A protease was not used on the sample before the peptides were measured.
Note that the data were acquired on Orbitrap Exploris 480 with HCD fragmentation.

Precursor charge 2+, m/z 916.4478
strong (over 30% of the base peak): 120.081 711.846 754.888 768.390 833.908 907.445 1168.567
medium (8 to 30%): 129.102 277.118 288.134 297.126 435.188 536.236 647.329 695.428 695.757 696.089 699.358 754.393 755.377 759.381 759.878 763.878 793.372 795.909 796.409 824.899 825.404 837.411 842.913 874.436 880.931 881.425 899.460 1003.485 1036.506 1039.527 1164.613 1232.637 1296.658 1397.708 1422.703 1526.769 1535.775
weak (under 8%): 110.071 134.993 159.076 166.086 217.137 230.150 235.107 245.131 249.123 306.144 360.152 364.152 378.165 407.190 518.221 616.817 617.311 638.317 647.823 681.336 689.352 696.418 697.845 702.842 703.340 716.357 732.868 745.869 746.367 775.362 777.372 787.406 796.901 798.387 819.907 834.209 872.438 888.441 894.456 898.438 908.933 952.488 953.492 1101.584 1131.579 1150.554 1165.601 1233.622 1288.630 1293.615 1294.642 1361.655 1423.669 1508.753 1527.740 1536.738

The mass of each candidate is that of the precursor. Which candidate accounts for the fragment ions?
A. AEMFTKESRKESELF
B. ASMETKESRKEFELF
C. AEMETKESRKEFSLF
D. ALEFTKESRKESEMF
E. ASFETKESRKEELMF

Candidate E. Ion matches (b and y): 4 for A, 6 for B, 4 for C, 7 for D and 25 for E.

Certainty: 0.99
Fragment matches:
b14(2+) 833.908
b13(2+) 768.390
b12(2+) 711.846
p-H2O(2+) 907.445
y9 1168.567
imm F 120.081
y11 1397.708
b3-H2O 288.134
y10 1296.658
y8 1039.527
y11(2+) 699.358
b14-NH3(2+) 825.404
y12-NH3(2+) 755.377
y2 297.126
b14-H2O(2+) 824.899
y13(2+) 837.411
b4 435.188
b7 793.372
int. FE 277.118
b13-NH3(2+) 759.878
b11(2+) 647.329
b12 1422.703
y12(2+) 763.878
y12 1526.769
y14(2+) 880.931
b9 1036.506
b13 1535.775
b10 1164.613
b13-H2O(2+) 759.381
b5 536.236
b5-H2O 518.221
int. TK 230.150
b11-H2O(2+) 638.317
a4 407.190
b7-H2O 775.362
b2 159.076
int. LM-CO 217.137
b3 306.144
int. FET 378.165
y12-H2O 1508.753
b12-NH3(2+) 703.340
int. LM 245.131
int. SF 235.107
int. FE-CO 249.123
y1 166.086
y9-H2O 1150.554
y7 13C 953.492
b12-H2O(2+) 702.842
y7 952.488
int. SFE 364.152